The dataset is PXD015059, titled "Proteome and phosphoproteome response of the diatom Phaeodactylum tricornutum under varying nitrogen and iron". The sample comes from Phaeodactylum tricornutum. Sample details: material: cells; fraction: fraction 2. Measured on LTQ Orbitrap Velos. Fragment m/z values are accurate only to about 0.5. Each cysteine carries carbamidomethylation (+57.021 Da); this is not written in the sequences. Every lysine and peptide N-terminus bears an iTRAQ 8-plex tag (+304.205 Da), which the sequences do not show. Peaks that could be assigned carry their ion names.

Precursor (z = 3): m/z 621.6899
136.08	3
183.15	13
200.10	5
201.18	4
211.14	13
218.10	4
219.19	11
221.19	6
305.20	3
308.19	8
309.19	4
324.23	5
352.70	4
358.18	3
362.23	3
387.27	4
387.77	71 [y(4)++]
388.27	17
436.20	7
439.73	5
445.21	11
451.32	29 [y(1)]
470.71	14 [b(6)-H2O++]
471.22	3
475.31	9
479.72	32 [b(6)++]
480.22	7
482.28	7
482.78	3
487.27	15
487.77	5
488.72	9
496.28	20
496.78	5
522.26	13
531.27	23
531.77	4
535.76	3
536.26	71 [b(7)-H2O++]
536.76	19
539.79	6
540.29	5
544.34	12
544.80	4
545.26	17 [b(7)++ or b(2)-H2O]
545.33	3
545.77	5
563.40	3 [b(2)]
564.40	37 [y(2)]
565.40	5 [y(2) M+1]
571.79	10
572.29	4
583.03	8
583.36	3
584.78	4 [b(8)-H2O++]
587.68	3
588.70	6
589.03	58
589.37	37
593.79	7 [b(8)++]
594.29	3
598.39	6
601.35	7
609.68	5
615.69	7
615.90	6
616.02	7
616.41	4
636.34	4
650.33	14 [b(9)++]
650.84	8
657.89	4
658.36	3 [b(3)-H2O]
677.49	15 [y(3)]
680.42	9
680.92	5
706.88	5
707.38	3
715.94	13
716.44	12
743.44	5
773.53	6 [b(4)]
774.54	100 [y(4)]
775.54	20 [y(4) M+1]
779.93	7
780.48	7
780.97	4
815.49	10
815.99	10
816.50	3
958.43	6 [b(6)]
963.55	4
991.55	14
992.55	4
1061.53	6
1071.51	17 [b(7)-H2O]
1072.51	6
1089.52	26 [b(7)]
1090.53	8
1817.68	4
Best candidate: EELPANMPIP[+15.9949]K
Estimated confidence: 0.99
PTMs: oxidation on P10
Calculated monoisotopic mass: 1862.0433 Da
Precursor neutral mass: 1862.048 Da